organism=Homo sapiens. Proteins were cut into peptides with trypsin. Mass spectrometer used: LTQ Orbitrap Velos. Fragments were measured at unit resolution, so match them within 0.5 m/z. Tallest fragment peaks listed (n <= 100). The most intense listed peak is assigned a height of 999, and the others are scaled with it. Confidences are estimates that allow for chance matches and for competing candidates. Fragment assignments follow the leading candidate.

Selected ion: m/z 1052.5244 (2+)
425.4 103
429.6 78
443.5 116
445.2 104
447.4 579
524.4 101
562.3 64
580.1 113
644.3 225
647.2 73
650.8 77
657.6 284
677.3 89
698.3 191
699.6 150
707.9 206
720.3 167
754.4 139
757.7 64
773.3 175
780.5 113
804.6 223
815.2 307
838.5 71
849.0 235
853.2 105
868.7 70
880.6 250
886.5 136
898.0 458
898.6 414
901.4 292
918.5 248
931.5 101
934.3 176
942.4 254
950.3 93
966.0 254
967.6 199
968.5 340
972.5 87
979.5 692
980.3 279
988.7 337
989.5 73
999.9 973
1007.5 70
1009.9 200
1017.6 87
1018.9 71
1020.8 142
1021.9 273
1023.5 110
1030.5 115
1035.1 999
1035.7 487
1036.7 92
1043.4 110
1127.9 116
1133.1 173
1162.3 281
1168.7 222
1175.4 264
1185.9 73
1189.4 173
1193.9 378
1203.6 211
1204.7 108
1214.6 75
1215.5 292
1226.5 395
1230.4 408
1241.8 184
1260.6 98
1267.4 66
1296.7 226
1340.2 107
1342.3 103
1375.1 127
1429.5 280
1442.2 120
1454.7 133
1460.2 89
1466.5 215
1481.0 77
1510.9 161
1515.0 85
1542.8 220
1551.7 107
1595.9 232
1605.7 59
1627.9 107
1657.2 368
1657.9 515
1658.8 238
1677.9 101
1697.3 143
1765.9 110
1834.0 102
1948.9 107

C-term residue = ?
Lysine [K].

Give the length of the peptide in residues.
Its length is 18 residues.

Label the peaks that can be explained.
447.4 -> y3, 562.3 -> y4, 1203.6 -> y10, 1605.7 -> y14, 1834.0 -> y16, 901.4 -> b8, 1030.5 -> b9, 1214.6 -> b11, 1429.5 -> b13, 1542.8 -> b14, 1657.9 -> b15, 898.0 -> b16++, 979.5 -> b17++, 1185.9 -> y10-H2O, 754.4 -> b7-H2O, 1043.4 -> precursor-H2O++, 1204.7 -> y10 iso1, 1658.8 -> b15 iso1

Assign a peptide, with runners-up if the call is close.
RNVESGEEELASKLDHYK 0.99